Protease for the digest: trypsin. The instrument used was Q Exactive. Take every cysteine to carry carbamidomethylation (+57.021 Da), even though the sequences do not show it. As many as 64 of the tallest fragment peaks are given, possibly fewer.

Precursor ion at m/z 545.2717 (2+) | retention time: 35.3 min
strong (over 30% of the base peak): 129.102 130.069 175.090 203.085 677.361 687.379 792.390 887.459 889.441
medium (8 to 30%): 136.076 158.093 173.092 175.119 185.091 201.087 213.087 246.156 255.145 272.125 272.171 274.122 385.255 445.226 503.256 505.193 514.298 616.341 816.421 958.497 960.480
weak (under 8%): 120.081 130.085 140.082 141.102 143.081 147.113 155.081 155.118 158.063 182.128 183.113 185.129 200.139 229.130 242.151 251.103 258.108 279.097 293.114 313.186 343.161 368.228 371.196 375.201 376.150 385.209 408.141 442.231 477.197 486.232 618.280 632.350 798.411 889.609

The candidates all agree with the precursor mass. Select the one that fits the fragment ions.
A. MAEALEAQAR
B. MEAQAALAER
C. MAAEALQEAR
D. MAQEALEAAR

Best fit: C
Ion types: b and y; matched: 6 for A, 3 for B, 11 for C and 5 for D.

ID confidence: 99%
Annotated peaks: y1-NH3 (158.09), a2 (175.09), y1 (175.12), b2 (203.09), y2-NH3 (229.13), y2 (246.16), internal AAE (272.13), b3 (274.12), internal ALQ (313.19), internal AAEA (343.16), internal LQE (371.20), y3 (375.20), internal AEAL (385.21), internal EALQ (442.23), y4-NH3 (486.23), y4 (503.26), y5 (616.34), y6 (687.38), y7-H2O (798.41), y7 (816.42), y8 (887.46), y9 (958.50)